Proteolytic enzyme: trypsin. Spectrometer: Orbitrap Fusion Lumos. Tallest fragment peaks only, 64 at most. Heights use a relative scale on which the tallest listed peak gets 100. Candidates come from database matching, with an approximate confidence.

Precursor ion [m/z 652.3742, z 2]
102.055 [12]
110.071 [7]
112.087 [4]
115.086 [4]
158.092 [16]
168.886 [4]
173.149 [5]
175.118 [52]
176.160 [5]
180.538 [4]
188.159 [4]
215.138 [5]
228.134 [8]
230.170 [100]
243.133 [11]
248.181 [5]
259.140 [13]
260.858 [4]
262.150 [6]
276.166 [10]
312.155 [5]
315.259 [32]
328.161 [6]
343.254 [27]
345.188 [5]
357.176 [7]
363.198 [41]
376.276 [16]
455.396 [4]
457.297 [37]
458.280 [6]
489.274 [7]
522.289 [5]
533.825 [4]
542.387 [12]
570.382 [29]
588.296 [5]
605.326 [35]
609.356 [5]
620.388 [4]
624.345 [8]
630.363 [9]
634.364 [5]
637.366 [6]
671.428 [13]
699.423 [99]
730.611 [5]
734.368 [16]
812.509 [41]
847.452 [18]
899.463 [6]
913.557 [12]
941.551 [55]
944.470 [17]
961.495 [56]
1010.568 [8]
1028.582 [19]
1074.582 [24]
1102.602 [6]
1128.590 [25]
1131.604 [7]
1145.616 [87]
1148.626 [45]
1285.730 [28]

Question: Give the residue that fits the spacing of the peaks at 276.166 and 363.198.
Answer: gap=87.032; residue=serine (S); residue mass=87.032

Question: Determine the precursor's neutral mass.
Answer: The value is 1302.734 Da, the product of (m/z − 1.00728) and 2.

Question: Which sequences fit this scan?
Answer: (+229.16)-LNLELESTR - 0.99

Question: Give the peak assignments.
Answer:
imm(E) 102.055
imm(R-NH3) 112.087
y1-NH3 158.092
y1 175.118
internal LE-CO 215.138
internal NL 228.134
cleaved tag 230.170
internal LE 243.133
y2-NH3 259.140
y2 276.166
a1 315.259
b1 343.254
y3-H2O 345.188
internal NLE 357.176
y3 363.198
b2 457.297
a3 542.387
b3 570.382
y5-NH3 588.296
y5 605.326
a4 671.428
b4 699.423
y6 734.368
b5 812.509
y7 847.452
a6 913.557
b6 941.551
y8-NH3 944.470
y8 961.495
b7-H2O 1010.568
b7 1028.582